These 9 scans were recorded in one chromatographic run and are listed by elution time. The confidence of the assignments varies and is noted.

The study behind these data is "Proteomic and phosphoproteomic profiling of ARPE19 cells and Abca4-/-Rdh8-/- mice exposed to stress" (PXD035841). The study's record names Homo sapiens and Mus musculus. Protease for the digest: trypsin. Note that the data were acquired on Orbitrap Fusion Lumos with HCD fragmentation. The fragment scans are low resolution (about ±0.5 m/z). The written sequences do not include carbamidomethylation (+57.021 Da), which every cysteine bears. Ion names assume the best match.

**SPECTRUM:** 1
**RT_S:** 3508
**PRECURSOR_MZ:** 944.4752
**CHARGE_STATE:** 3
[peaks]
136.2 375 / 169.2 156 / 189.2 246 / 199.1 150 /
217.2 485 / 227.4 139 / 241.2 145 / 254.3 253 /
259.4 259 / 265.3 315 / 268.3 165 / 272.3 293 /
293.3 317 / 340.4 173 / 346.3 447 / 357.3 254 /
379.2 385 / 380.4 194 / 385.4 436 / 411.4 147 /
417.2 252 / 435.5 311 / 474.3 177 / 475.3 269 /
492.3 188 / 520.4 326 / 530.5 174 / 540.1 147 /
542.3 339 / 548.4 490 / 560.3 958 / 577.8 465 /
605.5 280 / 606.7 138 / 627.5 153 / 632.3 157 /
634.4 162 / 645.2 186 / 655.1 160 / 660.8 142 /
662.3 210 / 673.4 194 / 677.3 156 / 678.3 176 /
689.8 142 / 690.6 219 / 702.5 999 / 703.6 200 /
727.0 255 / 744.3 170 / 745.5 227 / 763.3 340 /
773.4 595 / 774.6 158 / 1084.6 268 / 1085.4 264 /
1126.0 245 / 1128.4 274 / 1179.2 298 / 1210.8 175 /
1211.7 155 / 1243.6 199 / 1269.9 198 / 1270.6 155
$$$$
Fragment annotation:
605.5 y5
702.5 y6 +P
773.4 y7 +A
1210.8 y12
1084.6 y21(2+)
1128.4 y22(2+) +S
1243.6 y24(2+) +ET
217.2 b2 +SE
346.3 b3 +E
475.3 b4 +E
727.0 b13(2+)
199.1 b2-18
189.2 a2
703.6 y6 13C
1211.7 y12 13C
Shortlist:
- SEEETSPLVTHQNPAGPVAIAPELESK picked at isotope +1 [75%]
- SEEETSPLVTHQN(+0.98)PAGPVAIAPELESK [5%]
- other [20%]
Either deamidation, or the instrument picked a heavier isotope.

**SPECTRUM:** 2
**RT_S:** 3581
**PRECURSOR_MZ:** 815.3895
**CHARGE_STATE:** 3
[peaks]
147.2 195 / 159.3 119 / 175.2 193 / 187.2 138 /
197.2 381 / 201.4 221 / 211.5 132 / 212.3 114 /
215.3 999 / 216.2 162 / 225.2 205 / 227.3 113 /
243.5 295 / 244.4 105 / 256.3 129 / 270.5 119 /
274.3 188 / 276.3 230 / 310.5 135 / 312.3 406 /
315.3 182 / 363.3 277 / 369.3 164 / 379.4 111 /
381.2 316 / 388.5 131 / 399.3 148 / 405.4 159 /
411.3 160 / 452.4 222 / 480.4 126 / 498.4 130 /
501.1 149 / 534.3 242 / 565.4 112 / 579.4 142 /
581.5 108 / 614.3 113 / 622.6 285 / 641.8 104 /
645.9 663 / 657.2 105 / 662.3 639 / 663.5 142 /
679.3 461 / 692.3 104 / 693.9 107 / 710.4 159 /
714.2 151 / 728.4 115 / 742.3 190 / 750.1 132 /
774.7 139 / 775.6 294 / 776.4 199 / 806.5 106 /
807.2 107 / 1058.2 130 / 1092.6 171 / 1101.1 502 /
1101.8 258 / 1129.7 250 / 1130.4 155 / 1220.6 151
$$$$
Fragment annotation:
175.2 y1 +R
276.3 y2 +T
405.4 y3 +E
534.3 y4 +E
662.3 y5 +Q
775.6 y6 +L
750.1 y12(2+)
806.5 y13(2+) +L
1101.1 y19(2+)
714.2 b13(2+)
225.2 b2-18
312.3 b3-18
399.3 b4-18
215.3 a2
Shortlist:
- ELSSAESQLHDTQELLQEETR picked at isotope +1 [70%]
- ELSSAESQLHDTQ(+0.98)ELLQEETR [5%]
- ELSSAESQ(+0.98)LHDTQELLQEETR [5%]
- other [20%]
Protein: Myosin-14 (Myh14, Q6URW6)

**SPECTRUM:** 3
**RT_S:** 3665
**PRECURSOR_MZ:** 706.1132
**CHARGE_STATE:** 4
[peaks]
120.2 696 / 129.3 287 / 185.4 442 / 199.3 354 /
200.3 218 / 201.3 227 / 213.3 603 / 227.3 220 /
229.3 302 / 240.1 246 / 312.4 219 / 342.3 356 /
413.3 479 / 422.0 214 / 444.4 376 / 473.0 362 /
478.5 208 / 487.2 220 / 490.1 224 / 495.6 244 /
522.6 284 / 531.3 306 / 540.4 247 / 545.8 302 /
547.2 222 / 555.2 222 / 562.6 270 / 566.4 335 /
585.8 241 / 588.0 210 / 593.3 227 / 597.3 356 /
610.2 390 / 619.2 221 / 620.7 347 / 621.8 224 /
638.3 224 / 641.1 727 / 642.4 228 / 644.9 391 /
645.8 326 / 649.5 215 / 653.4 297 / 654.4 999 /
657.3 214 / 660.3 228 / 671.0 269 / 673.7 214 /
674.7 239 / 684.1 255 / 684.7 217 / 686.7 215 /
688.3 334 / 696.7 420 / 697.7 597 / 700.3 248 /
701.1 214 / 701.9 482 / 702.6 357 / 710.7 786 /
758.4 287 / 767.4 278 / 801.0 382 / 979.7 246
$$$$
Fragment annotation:
312.4 y2 +HR
540.4 y4 +VE
979.7 y8
654.4 y11(2+) +AQQ(+0.98)
710.7 y12(2+) +I
767.4 y13(2+) +L
129.3 b2(2+) +QK
422.0 b7(2+)
644.9 b11(2+)
240.1 b2-17
229.3 a2
758.4 b13(2+) or y13-18(2+)
120.2 Imm-F
Shortlist:
- QKEVNENFAIDLIAQQ(+0.98)PVNEVEHR [15%]
- QKEVNENFAIDLIAQ(+0.98)QPVNEVEHR [10%]
- QKEVNENFAIDLIAQQPVNEVEHR picked at isotope +1 [10%]
- other [65%]

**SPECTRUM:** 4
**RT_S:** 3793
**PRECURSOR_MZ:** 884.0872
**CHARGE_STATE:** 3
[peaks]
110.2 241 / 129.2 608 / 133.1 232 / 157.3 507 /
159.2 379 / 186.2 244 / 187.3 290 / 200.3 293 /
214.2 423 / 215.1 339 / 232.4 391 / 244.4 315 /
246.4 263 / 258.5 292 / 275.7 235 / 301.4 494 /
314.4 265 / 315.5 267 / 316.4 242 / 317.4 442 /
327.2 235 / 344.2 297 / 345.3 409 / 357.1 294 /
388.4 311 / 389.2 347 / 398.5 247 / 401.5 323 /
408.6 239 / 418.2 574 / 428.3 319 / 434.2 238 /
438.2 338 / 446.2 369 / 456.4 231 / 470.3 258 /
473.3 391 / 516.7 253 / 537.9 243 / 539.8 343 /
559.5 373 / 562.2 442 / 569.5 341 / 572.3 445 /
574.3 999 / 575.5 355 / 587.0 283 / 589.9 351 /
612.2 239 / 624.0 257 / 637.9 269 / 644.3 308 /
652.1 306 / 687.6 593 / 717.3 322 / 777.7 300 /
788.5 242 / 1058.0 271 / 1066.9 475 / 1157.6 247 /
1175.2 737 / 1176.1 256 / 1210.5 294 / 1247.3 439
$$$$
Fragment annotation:
246.4 y2 +AR
317.4 y3 +A
473.3 y5 +GV
574.3 y6 +T
559.5 y10(2+)
652.1 y12(2+) +QG
569.5 y16(3+)
1175.2 y22(2+)
1247.3 y24(2+) +GS
214.2 b3 +GVG
301.4 b4 +S
388.4 b5 +S
398.5 y4-18
456.4 y5-17
1157.6 y11-17
129.2 a2
186.2 a3
157.3 b2 or y1-18
687.6 y13(2+) or y19(3+)
110.2 Imm-H
Shortlist:
- GVGSSMAQLLTCAAQGNEHYTGVAAR picked at isotope +1 [40%]
- GVGSSMAQLLTCAAQGN(+0.98)EHYTGVAAR [35%]
- GVGSSMAQLLTCAAQ(+0.98)GNEHYTGVAAR [5%]
- other [20%]

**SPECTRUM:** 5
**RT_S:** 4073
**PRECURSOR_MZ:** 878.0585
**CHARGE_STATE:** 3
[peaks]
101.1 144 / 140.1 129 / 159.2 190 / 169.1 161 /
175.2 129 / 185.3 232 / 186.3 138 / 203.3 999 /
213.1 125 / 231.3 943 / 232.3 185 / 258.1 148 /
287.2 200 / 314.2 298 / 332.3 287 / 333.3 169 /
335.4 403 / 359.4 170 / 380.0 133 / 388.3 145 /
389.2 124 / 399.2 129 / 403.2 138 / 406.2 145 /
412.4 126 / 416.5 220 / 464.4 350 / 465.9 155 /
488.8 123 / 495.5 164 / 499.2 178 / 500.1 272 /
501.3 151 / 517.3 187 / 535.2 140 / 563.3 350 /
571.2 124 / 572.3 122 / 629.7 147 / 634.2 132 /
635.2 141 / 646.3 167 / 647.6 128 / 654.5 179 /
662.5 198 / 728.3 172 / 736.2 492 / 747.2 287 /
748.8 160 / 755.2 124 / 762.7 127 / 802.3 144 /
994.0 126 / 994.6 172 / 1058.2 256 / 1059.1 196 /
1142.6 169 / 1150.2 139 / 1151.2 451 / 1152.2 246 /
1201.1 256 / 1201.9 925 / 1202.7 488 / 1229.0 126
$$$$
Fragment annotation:
175.2 y1 +R
335.4 y2 +C
464.4 y3 +E
563.3 y4 +V
634.2 y5 +A
736.2 y12(2+)
994.0 y16(2+)
1151.2 y19(2+) +GQE
1201.9 y20(2+) +T
231.3 b2 +TE
332.3 b3 +T
517.3 b5 +GQ
646.3 b6 +E
213.1 b2-18
314.2 b3-18
203.3 a2
Shortlist:
- TETGQELECLQ(+0.98)DHLDDLAVECR [70%]
- TETGQELECLQDHLDDLAVECR picked at isotope +1 [15%]
Either deamidation, or the instrument picked a heavier isotope.
Protein: Golgi apparatus protein 1 (Glg1, Q61543)

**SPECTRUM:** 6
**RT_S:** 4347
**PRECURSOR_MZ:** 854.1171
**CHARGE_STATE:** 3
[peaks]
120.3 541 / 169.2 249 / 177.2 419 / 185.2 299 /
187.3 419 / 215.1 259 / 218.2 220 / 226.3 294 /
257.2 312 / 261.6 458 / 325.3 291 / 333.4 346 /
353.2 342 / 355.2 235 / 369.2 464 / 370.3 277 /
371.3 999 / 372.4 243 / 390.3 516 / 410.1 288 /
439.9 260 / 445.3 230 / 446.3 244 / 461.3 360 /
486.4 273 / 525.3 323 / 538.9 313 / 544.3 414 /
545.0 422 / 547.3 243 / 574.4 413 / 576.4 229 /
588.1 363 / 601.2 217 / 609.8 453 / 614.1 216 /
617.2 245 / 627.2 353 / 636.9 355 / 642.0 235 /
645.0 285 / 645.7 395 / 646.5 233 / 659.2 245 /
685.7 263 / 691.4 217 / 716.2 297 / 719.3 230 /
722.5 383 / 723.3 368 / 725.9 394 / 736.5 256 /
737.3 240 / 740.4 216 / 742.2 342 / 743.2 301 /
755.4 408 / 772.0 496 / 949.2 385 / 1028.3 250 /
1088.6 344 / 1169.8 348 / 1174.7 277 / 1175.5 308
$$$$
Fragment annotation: nothing assigned
Shortlist: unidentified

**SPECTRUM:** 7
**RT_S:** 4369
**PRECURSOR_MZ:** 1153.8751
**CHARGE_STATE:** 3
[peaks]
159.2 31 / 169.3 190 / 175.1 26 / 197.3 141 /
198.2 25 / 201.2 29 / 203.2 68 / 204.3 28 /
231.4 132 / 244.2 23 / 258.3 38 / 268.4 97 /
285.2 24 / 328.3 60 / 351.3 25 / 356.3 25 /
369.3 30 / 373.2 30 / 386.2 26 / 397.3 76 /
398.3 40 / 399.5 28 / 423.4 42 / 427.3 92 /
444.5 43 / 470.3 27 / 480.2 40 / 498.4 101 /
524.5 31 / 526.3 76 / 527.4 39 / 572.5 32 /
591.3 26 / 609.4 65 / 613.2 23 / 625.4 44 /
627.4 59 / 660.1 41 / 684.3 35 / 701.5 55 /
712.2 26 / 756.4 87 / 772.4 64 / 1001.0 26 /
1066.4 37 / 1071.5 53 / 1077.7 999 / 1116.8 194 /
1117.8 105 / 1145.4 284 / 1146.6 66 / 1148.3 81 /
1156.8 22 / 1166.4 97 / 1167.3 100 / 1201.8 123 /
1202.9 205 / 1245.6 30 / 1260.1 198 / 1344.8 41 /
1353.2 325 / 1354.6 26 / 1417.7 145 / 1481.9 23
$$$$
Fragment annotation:
175.1 y1 +R
444.5 y3 +LR
1001.0 y17(2+)
1166.4 y20(2+) +VTM
1260.1 y22(2+) +DA
1481.9 y26(2+)
231.4 b2 +TE
328.3 b3 +P
427.3 b4 +V
498.4 b5 +A
627.4 b6 +E
756.4 b7 +E
609.4 b6-18
203.2 a2
470.3 a5
1148.3 parent-18(3+)
Shortlist:
- TEPVAEEGEDAVTMLSAPEALTEEEQ(+0.98)EELRR [70%]
- TEPVAEEGEDAVTMLSAPEALTEEEQEELRR picked at isotope +1 [15%]
- other [15%]
Either deamidation, or the instrument picked a heavier isotope.
Protein: Tumor protein D52 (Tpd52, Q62393)

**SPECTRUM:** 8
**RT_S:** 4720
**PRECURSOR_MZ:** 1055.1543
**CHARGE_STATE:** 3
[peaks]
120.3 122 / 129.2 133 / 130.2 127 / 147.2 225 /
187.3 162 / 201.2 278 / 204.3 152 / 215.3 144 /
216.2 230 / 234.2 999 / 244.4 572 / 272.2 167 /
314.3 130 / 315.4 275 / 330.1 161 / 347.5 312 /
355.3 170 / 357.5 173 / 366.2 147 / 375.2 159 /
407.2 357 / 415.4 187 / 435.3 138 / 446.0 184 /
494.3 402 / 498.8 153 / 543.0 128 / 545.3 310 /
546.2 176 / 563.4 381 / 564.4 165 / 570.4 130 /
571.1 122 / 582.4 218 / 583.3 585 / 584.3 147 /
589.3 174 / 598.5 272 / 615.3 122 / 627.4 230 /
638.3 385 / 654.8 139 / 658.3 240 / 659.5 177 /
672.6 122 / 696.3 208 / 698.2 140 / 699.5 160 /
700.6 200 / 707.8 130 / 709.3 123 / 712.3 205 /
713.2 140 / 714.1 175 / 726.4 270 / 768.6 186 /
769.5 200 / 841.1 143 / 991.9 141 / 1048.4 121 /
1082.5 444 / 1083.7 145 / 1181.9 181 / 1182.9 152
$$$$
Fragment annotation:
147.2 y1 +K
234.2 y2 +S
347.5 y3 +I
494.3 y4 +F
638.3 y6 +GS
1082.5 y10
714.1 y13(2+) +NMV
215.3 b2 +TL
272.2 b3 +G
435.3 b4 +Y
563.4 b5 +Q
726.4 b6 +Y
216.2 y2-18
545.3 b5-18
187.3 a2
244.4 a3
120.3 Imm-F
564.4 b5 13C
1083.7 y10 13C
Shortlist:
- TLGYQYDPEQLDLAENMVSQNDGSFISK picked at isotope +1 [45%]
- TLGYQYDPEQLDLAEN(+0.98)MVSQNDGSFISK [30%]
- TLGYQYDPEQ(+0.98)LDLAENMVSQNDGSFISK [5%]
- other [20%]

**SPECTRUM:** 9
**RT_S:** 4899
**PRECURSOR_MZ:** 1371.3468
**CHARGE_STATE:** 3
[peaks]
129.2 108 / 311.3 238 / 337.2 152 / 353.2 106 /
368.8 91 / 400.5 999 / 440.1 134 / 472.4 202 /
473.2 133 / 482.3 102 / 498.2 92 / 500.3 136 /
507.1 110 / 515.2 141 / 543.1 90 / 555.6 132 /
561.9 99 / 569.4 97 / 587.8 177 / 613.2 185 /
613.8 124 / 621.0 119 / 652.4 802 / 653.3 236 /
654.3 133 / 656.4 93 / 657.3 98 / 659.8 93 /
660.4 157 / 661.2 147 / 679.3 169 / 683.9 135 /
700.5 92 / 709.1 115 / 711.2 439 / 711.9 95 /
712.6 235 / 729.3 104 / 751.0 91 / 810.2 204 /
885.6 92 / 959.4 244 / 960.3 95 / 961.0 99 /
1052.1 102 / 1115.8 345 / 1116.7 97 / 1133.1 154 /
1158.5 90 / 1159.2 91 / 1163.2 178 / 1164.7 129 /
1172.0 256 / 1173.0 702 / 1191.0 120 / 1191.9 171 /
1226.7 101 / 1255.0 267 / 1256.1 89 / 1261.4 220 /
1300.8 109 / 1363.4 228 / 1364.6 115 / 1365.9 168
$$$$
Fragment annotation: nothing assigned
Shortlist: unknown